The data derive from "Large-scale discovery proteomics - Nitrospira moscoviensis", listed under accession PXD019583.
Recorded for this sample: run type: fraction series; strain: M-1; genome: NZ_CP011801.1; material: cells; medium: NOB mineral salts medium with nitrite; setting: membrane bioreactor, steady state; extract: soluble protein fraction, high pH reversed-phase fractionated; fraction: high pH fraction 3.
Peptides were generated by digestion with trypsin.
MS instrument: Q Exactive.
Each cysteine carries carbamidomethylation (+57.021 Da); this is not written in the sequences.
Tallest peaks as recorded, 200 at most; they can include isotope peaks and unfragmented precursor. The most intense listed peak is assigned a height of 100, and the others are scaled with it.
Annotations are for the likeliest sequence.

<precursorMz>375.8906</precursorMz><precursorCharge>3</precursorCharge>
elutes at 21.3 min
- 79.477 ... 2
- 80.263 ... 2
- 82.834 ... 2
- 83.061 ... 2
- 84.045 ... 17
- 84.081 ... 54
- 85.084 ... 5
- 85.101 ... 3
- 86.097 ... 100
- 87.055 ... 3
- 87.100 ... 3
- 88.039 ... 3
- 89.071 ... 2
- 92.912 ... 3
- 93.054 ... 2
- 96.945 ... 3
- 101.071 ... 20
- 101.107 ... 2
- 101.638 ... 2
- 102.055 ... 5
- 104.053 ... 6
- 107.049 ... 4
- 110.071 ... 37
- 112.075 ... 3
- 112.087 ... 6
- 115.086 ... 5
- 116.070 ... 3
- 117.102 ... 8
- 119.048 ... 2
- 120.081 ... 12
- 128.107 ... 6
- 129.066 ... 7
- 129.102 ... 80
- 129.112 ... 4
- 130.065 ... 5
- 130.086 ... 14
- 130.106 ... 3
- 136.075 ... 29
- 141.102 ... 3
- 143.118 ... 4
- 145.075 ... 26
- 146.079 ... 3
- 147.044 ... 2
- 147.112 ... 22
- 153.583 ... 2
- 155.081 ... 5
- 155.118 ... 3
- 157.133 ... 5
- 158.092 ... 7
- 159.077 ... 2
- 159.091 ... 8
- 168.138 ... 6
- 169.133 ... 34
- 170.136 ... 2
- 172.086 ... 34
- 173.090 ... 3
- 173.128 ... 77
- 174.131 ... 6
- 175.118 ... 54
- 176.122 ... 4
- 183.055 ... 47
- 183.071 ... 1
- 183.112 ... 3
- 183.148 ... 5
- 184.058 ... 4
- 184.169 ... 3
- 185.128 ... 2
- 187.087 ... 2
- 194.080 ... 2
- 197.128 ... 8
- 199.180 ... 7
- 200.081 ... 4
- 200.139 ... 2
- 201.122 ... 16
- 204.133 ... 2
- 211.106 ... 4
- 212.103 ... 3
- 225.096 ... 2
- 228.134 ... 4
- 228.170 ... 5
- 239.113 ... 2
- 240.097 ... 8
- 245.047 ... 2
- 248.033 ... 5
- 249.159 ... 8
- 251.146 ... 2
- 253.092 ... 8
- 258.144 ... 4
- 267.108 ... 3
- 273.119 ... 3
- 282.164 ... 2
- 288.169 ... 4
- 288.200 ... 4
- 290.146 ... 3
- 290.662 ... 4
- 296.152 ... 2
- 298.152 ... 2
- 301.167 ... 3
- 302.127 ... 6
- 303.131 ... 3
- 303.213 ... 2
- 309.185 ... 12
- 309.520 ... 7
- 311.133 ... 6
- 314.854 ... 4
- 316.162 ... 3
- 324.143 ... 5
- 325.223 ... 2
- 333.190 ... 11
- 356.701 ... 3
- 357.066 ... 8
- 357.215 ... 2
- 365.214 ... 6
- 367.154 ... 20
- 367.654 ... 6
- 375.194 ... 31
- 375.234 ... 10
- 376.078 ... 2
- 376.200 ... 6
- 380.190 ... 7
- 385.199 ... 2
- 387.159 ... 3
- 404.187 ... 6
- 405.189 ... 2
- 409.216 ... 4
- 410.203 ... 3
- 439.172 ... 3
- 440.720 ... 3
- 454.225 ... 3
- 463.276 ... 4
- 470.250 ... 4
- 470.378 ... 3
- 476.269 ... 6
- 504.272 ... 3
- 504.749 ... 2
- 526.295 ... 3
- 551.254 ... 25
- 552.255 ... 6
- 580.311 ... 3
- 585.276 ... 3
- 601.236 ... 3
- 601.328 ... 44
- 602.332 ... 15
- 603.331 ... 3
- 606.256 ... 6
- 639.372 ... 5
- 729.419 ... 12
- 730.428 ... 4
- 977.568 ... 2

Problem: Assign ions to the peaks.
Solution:
| m/z | ion |
|---|---|
| 175.118 | y1 +R |
| 288.200 | y2 +L |
| 504.272 | y4 +ES |
| 601.328 | y5 +P |
| 301.167 | y5²⁺ |
| 729.419 | y6 +K |
| 365.214 | y6²⁺ |
| 463.276 | y8²⁺ +PV |
| 309.185 | y8³⁺ |
| 201.122 | b2 +TV |
| 476.269 | b9²⁺ |
| 158.092 | y1-NH3 |
| 356.701 | y6-NH3²⁺ |
| 183.112 | b2-H2O |
| 173.128 | a2 |
| 325.223 | internal PVK |
| 84.045 | immonium E-H2O |
| 84.081 | immonium K-NH3 |
| 86.097 | immonium L/I |
| 101.107 | immonium K |
| 102.055 | immonium E |
| 112.087 | immonium R-NH3 |
| 129.112 | immonium R |
| 85.084 | immonium K-NH3 iso1 |
| 87.100 | immonium L/I iso1 |
| 174.131 | a2 iso1 |
| 176.122 | y1 iso1 |
| 309.520 | y8³⁺ iso1 |
| 602.332 | y5 iso1 |
| 603.331 | y5 iso2 |
| 730.428 | y6 iso1 |

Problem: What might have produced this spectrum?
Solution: TVPVKPESLR 99%